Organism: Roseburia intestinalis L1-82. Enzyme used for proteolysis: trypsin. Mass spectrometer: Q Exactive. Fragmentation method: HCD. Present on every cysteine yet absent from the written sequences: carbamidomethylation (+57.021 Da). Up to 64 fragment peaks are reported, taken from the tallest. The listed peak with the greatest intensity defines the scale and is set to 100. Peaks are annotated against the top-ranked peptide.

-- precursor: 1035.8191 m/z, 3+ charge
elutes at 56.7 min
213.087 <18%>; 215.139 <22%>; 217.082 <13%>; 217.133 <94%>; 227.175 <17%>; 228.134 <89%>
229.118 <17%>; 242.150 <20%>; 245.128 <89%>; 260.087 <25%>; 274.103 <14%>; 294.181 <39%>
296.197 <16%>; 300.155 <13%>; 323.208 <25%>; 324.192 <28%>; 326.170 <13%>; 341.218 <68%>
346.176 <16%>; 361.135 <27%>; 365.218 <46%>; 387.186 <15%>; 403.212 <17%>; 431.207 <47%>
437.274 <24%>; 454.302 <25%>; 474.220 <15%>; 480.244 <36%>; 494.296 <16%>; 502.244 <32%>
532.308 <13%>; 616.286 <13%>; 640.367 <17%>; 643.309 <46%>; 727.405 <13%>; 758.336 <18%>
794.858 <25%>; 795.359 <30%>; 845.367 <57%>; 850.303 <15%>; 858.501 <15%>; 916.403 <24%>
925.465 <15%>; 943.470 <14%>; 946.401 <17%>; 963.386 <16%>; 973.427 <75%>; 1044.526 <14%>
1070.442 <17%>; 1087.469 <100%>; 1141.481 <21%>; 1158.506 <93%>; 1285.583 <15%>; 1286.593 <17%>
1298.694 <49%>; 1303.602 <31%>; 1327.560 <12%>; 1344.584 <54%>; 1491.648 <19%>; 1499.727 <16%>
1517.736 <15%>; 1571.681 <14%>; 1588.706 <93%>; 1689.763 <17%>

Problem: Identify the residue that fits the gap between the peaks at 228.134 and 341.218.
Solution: Peak-to-peak difference 113.084; matches leucine or isoleucine (L/I), residue mass 113.084.

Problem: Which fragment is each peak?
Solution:
- y2 +FK, 294.181
- y3 +A, 365.218
- y4 +D, 480.244
- y5 +Y, 643.309
- y6 +D, 758.336
- y7 +S, 845.367
- y8 +A, 916.403
- y9 +G, 973.427
- y10 +N, 1087.469
- y11 +A, 1158.506
- y12 +W, 1344.584
- y13 +F, 1491.648
- y14 +P, 1588.706
- y14(2+), 794.858
- y15 +T, 1689.763
- b2 +QV, 228.134
- b3 +I, 341.218
- b4 +L, 454.302
- b6 +GE, 640.367
- b7 +S, 727.405
- b9 +SE, 943.470
- b10 +T, 1044.526
- b13 +SGD, 1303.602
- b15 +IT, 1517.736
- y10-NH3, 1070.442
- y11-NH3, 1141.481
- y12-NH3, 1327.560
- y14-NH3, 1571.681
- b3-H2O, 323.208
- b3-NH3, 324.192
- b4-NH3, 437.274
- b5-NH3, 494.296
- b9-H2O, 925.465
- b13-H2O, 1285.583
- b15-H2O, 1499.727
- internal IT, 215.139
- internal ES, 217.082
- internal PF-CO, 217.133
- internal IL, 227.175
- internal DI, 229.118
- internal PF, 245.128
- internal SGD, 260.087
- internal GES, 274.103
- internal LGE, 300.155
- internal TPF, 346.176
- internal GESS, 361.135
- internal LGES, 387.186
- internal PFW, 431.207
- internal PFWA, 502.244
- internal PFWAN, 616.286
- y14(2+) isotope, 795.359
- b13-H2O isotope, 1286.593

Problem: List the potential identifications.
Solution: QVILGESSETSGDITPFWANGASDYDAFK - 99%

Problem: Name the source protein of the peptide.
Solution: ABC transporter, substrate-binding protein, family 5 (RIL182_03276, C7G7D7), residues 64 to 92.

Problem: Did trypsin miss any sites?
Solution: No, none.

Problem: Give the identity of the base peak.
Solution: m/z: 1087.469 | Ion: y10 | Description: the last 10 residues (NGASDYDAFK), charge 1+

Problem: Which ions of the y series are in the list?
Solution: y2, y3, y4, y5, y6, y7, y8, y9, y10, y11, y12, y13, y14 and y15.